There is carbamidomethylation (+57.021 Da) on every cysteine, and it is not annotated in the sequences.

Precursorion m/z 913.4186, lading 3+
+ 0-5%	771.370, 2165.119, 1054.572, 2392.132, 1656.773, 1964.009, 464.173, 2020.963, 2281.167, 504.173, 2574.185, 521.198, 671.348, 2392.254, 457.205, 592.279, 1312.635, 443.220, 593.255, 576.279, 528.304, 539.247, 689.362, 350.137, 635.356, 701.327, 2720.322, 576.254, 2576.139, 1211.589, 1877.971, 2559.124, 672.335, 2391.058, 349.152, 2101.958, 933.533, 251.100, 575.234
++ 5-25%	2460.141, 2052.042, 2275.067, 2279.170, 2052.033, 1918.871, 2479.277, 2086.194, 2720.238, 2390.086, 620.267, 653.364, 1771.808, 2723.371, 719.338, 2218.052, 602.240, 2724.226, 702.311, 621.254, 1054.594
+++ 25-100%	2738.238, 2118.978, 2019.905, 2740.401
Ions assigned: 771.370 = y7+, 1211.589 = y11+, 1312.635 = y12+ +T, 1656.773 = y15+ +TQD, 1771.808 = y16+ +D, 1918.871 = y17+ +F, 2019.905 = y18+ +T, 2118.978 = y19+ +V, 2218.052 = y20+ +V, 2275.067 = y21+ +G, 2460.141 = y23+ +AN, 350.137 = b3+ +YDA, 464.173 = b4+ +N, 521.198 = b5+ +G, 620.267 = b6+ +V, 719.338 = b7+ +V, 2101.958 = y19-NH3+, 504.173 = b5-NH3+, 701.327 = b7-H2O+, 702.311 = b7-NH3+, 251.100 = a2+, 2738.238 = precursor+
Match: YDANGVVTFDTQDTGFVHSSYGMVK (99%)
Monoisotopic mass: 2737.2330 Da; Mass error: +0.4 ppm; Intensity explained: 55%; Bonds covered: 12 of 24; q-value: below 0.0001; Protein match: DUF4843 domain-containing protein (D1632_03605, A0A3M7LHJ0); Protein positions: 201-225; Precursor neutral mass: 2737.234 Da; Order not shown by the fragments: Y1-D2, T11-D13, G15-H18, S19-K25
Probable co-eluting peptide: FNSINISSGIAAANWSIDTGALKFDK, 3+, precursor 914.14. Ions: 349.152 = b3+, 576.279 = b5+, 689.362 = b6+, 1877.971 = y18+, 2052.042 = y20+, 2165.119 = y21+, 2279.170 = y22+, 2392.254 = y23+, 2479.277 = b24+

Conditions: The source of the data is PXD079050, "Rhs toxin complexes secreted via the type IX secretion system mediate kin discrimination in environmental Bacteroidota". Taxonomy: Chryseobacterium nematophagum. Recorded for this sample: material: culture supernatant (secreted proteins); genotype: wild type; time: overnight culture; extract: TCA precipitation. The proteins were cleaved with trypsin. Mass spectrometer used: timsTOF HT.